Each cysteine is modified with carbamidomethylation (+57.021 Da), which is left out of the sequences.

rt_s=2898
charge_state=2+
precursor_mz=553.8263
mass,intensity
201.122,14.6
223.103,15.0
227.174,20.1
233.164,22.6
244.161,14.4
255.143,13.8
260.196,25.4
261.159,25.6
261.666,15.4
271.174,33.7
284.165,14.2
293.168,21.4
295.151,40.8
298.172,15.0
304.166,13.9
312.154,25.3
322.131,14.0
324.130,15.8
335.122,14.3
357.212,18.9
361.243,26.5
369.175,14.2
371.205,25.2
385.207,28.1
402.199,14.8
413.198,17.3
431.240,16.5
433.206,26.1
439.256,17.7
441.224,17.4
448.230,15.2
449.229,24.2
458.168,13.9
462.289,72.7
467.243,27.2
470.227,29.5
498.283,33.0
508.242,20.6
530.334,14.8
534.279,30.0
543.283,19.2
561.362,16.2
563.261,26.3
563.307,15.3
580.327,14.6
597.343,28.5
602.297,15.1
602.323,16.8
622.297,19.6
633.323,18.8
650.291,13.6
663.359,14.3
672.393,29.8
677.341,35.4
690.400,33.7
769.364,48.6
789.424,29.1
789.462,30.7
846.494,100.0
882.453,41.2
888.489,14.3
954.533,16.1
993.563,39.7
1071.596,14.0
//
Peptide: IFGVEVTTLK
How sure: 99%
PTMs: none
Error: -0.2 ppm
Matched intensity: 32%
Backbone bonds with an ion: 8 of 9
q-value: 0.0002
Neutral mass: 1105.638 Da
Residues whose order the peaks leave open: L9-K10
Fragment matches: {"260.196": "y2", "361.243": "y3", "462.289": "y4", "561.362": "y5", "690.400": "y6", "789.462": "y7", "846.494": "y8", "993.563": "y9", "261.159": "b2", "672.393": "y6-H2O", "233.164": "a2", "304.166": "FGV internal", "385.207": "GVEV internal", "433.206": "FGVE internal"}

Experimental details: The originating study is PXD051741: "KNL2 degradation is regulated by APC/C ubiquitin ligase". The sample material stems from Arabidopsis thaliana. The sample: extract: IgG bead affinity purification, in-gel tryptic digest. Proteins were proteolysed with trypsin. Data acquired on maXis.